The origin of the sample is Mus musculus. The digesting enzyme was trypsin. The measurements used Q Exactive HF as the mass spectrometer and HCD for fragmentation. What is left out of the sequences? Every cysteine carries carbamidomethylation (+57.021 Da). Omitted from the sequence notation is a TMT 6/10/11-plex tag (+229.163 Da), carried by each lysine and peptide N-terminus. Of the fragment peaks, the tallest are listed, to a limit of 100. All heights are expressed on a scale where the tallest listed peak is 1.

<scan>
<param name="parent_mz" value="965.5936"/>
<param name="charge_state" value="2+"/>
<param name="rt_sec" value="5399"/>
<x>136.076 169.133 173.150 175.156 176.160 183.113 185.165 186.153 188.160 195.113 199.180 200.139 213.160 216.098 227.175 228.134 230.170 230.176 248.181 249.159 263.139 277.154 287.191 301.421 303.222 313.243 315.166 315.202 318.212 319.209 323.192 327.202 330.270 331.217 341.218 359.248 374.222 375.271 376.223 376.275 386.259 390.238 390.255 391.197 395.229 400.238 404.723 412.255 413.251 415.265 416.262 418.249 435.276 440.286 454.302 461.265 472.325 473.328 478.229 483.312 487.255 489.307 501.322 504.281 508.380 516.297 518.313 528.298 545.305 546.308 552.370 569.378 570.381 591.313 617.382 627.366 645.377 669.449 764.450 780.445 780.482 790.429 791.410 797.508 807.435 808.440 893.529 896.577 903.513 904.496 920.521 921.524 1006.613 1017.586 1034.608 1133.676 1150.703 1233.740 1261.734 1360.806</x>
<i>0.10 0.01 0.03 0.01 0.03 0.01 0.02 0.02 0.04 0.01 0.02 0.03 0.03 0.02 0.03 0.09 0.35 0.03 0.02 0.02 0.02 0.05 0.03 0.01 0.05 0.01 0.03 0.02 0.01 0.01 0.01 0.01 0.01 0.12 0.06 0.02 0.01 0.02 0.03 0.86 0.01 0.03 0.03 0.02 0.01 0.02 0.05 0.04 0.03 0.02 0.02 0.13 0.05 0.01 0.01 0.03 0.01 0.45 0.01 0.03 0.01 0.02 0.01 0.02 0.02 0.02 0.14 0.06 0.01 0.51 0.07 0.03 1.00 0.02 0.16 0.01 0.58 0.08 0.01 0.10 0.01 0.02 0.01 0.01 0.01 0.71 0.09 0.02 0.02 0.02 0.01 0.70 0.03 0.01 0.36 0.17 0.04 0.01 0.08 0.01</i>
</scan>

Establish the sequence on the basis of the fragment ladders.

Neutral mass 1929.173 Da (precursor m/z 965.5936, 2+).

y ions: C-terminus first, starting mass water plus a proton (19.018):
y1 376.275: +357.257 = K(+229.16)
y2 473.328: +97.053 = P
y3 570.381: +97.053 = P
y4 669.449: +99.068 = V
y5 797.508: +128.059 = Q
y6 896.577: +99.069 = V
Beyond the last y ion, up to the whole peptide (MH+): 1033.60 = residues not identified by this step

b series read N-terminus first; origin at a proton (1.007):
b1 331.217: +330.210 = T with the terminal +229.16
b2 418.249: +87.032 = S
b3 546.308: +128.059 = Q
b4 645.377: +99.069 = V
b5 808.440: +163.063 = Y
b6 921.524: +113.084 = L/I
b7 1034.608: +113.084 = L/I
b8 1133.676: +99.068 = V
b9 1261.734: +128.058 = Q
b10 1360.806: +99.072 = V
From: last b ion; to: whole peptide (MH+ - H2O); difference: 551.36 = residues not identified by this step

matched_peptide = TSQVYLIVQVPPK; calculated_mass = 1929.170 Da. The mass differences alone cannot distinguish L from I.

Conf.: almost certain, 99%
Labelled peaks: 136.076 immonium Y | 185.165 internal-IV-CO | 195.113 internal-PP | 199.180 internal-LI-CO | 200.139 internal-QV-CO | 213.160 internal-IV | 216.098 internal-SQ | 227.175 internal-LI | 228.134 internal-QV | 230.170 cleaved tag | 249.159 internal-YL-CO | 263.139 internal-VY | 277.154 internal-YL | 303.222 a1 | 315.166 internal-SQV | 327.202 internal-VQV | 331.217 b1 | 341.218 internal-IVQ | 359.248 y1-NH3 | 376.223 internal-VYL | 376.275 y1 | 390.238 internal-YLI | 390.255 a2 | 391.197 internal-QVY | 400.238 b2-H2O | 418.249 b2 | 440.286 internal-IVQV | 454.302 internal-LIVQ | 473.328 y2 | 478.229 internal-SQVY | 489.307 internal-VYLI | 504.281 internal-QVYL | 518.313 a3 | 528.298 b3-H2O | 546.308 b3 | 552.370 y3-H2O | 570.381 y3 | 617.382 a4 | 627.366 b4-H2O | 645.377 b4 | 669.449 y4 | 780.445 a5 | 780.482 y5-NH3 | 790.429 b5-H2O | 791.410 b5-NH3 | 797.508 y5 | 808.440 b5 | 893.529 a6 | 896.577 y6 | 903.513 b6-H2O | 904.496 b6-NH3 | 921.524 b6 | 1006.613 a7 | 1017.586 b7-NH3 | 1034.608 b7 | 1133.676 b8 | 1233.740 a9 | 1261.734 b9 | 1360.806 b10